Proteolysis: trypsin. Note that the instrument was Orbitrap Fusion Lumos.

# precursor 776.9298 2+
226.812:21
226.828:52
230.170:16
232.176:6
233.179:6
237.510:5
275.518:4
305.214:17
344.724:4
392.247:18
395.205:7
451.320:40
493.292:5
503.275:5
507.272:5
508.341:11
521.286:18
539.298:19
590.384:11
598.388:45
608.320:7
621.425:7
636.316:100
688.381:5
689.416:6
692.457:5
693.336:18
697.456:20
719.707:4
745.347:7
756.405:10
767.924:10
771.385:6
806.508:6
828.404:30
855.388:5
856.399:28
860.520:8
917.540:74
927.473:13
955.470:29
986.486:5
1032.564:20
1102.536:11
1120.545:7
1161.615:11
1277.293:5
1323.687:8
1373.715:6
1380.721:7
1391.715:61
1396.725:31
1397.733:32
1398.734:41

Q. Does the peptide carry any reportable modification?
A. Yes, as follows: a TMTpro tag on the N-terminus, deamidation on N3 and a TMTpro tag on K8.

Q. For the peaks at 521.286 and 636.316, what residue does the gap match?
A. Gap of 115.030 observed, consistent with residue mass 115.027 for asparagine (N) with deamidation.

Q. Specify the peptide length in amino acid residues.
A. It contains 8 residues.

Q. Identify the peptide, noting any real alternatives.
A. [TMTpro]-SEN[Deamidated]GYVFK[TMTpro]
How sure: very high, 99%

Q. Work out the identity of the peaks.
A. {"cleaved tag": 305.214, "b1": 392.247, "y1": 451.320, "a2": 493.292, "b2-H2O": 503.275, "b2": 521.286, "y2": 598.388, "a3": 608.320, "b3": 636.316, "b4": 693.336, "y3": 697.456, "precursor-H2O^2": 767.924, "a5": 828.404, "b5": 856.399, "y4": 860.520, "y5": 917.540, "a6": 927.473, "b6": 955.470, "y6": 1032.564, "b7": 1102.536, "y7": 1161.615}

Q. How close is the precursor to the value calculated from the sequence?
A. Computed m/z 776.9288, giving +1.3 ppm error.

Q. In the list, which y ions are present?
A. y1, y2, y3, y4, y5, y6 and y7.